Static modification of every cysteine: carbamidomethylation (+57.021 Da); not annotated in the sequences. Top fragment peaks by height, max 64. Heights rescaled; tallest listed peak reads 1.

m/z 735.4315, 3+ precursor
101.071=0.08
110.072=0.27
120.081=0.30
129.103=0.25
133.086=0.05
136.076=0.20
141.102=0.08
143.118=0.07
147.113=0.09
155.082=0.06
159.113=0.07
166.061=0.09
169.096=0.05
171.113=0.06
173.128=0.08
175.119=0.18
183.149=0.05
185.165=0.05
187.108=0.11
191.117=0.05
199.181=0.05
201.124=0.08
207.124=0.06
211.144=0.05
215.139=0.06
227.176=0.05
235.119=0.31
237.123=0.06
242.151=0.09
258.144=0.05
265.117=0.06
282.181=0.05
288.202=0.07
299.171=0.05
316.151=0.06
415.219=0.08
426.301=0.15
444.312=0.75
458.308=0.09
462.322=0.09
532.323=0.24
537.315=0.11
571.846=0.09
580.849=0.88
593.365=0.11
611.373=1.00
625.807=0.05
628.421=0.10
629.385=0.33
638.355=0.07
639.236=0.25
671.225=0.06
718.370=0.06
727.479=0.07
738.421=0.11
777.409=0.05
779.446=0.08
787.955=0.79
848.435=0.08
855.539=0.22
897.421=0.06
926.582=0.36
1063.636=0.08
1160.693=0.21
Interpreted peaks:
m/z 580.849: y11^2
m/z 787.955: y15^2
m/z 926.582: y9
m/z 235.119: internal PH
m/z 120.081: F immonium
m/z 110.072: H immonium
m/z 532.323: y10^2
m/z 855.539: y8
m/z 1160.693: y11
m/z 175.119: y1
m/z 738.421: y14^2
m/z 187.108: internal VS
m/z 628.421: y6
m/z 458.308: y4
m/z 1063.636: y10
m/z 201.124: internal SL
m/z 101.071: Q immonium
m/z 779.446: b14-18^2
m/z 173.128: internal SL-28
m/z 415.219: internal VSLD
m/z 159.113: internal VS-28
m/z 143.118: internal VA-28
m/z 727.479: y7
m/z 288.202: y2
m/z 638.355: y12^2
m/z 316.151: internal SLD
m/z 171.113: internal VA
m/z 207.124: internal PH-28
m/z 299.171: internal AQV
m/z 185.165: a2
m/z 169.096: internal VS-18
m/z 199.181: internal II-28
m/z 227.176: internal II
Suggested sequence: VIIFRVSLDPHAQVAVGILR selected as M+1
Est. probability: 0.85
Alternatives: VIIFR[+0.9840]VSLDPHAQVAVGILR - 0.05
Elemental formula: C102H171N29O25
Calculated mass: 2202.3001 Da
Explained intensity: 54%
Bonds covered: 12 of 19
Measured neutral mass: 2203.273 Da (M+1 peak)

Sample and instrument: The sample derives from Homo sapiens. Sample conditions: material: liver tissue; method: LC-MS/MS, Q Exactive HF. Fragmentation type: HCD.